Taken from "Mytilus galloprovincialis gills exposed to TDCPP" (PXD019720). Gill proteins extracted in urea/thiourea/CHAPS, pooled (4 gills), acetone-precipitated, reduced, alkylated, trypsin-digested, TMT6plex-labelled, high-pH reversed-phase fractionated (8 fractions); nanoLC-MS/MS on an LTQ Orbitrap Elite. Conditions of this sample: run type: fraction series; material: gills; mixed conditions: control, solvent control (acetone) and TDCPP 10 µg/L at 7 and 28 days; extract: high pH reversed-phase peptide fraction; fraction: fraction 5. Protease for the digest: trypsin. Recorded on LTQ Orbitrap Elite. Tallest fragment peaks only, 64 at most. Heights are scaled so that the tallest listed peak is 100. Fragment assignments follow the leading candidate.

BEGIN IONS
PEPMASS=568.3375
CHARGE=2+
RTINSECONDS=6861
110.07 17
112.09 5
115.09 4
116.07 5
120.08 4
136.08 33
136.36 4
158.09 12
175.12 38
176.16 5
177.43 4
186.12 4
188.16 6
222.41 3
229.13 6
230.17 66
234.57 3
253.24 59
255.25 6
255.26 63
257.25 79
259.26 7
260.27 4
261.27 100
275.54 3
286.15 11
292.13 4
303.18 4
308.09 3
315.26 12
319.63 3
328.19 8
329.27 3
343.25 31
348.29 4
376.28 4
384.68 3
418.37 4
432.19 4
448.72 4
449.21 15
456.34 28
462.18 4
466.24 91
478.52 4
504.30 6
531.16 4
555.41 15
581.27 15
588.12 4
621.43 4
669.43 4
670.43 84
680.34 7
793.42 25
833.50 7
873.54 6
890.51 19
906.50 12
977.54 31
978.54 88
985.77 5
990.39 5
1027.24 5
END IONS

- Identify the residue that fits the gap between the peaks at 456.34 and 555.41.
  Delta = 99.07; match: valine (V) (residue mass 99.07).

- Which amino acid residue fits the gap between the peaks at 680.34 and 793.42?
  A residue mass of 113.08, that of leucine or isoleucine (L/I), matches the observed gap of 113.08.

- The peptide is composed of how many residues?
  It contains 8 residues.

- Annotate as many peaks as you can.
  {"175.12": "y1", "303.18": "y3", "466.24": "y4", "581.27": "y5", "680.34": "y6", "793.42": "y7", "343.25": "b1", "456.34": "b2", "555.41": "b3", "670.43": "b4", "833.50": "b5", "890.51": "b6", "158.09": "y1-NH3", "229.13": "y2-NH3", "286.15": "y3-NH3", "449.21": "y4-NH3", "315.26": "a1", "292.13": "YGA internal", "328.19": "LVD internal", "112.09": "Imm-R-NH3", "136.08": "Imm-Y", "230.17": "cleaved tag"}

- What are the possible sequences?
  (+229.16)-LLVDYGAR (prob. 0.99)

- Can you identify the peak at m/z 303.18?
  m/z 303.18 is labelled y3, which refers to the last 3 residues (GAR), charge 1+.

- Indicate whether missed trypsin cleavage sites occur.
  None.

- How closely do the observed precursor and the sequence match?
  Compared with the calculated m/z (568.3373), the error amounts to +0.4 ppm.